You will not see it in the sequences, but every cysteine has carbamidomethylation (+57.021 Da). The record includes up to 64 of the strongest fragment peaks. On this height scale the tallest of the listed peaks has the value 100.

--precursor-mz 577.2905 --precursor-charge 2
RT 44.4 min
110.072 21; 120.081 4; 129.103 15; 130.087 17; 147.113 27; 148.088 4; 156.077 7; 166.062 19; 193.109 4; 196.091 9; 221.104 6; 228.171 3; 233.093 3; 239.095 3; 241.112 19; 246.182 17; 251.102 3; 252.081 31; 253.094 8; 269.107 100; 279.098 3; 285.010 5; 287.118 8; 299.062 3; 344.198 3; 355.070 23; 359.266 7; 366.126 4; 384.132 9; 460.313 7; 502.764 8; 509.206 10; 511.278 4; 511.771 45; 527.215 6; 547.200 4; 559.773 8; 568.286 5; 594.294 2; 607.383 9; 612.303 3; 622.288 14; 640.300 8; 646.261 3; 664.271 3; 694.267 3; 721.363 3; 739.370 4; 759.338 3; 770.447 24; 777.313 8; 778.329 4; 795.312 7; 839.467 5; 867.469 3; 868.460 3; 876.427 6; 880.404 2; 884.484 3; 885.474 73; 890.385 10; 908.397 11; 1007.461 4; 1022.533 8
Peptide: MHN[Deamidated]YFTLVK (very high, 99%)
Mods: deamidation on N3; Calculated mass: 1152.5638 Da; Precursor error: +2.3 ppm; Bonds covered: 8 of 8; Protein: Ethanolamine kinase 2 (ETNK2, Q9NVF9); Protein positions: 200-208; Measured neutral mass: 1152.566 Da; Order not fixed by the main ion series: none
Fragment assignments: {"110.07": "Imm-H", "120.08": "Imm-F", "129.10": "y1-18", "130.09": "y1-17", "147.11": "y1", "228.17": "y2-18", "241.11": "a2", "246.18": "y2", "251.10": "N[Deamidated]Y-28 internal", "253.09": "HN[Deamidated] internal", "269.11": "b2", "279.10": "N[Deamidated]Y internal", "359.27": "y3", "366.13": "b3-18", "384.13": "b3", "460.31": "y4", "502.76": "y8-18^2", "511.77": "y8^2", "527.22": "N[Deamidated]YFT internal", "547.20": "b4", "568.29": "precursor-18^2", "607.38": "y5", "694.27": "b5", "770.45": "y6", "795.31": "b6", "867.47": "y7-18", "880.40": "a7", "885.47": "y7", "890.39": "b7-18", "908.40": "b7", "1007.46": "b8", "1022.53": "y8"}

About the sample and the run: Sample source (organism): Homo sapiens. Protease used: trypsin. The method of fragmentation was HCD.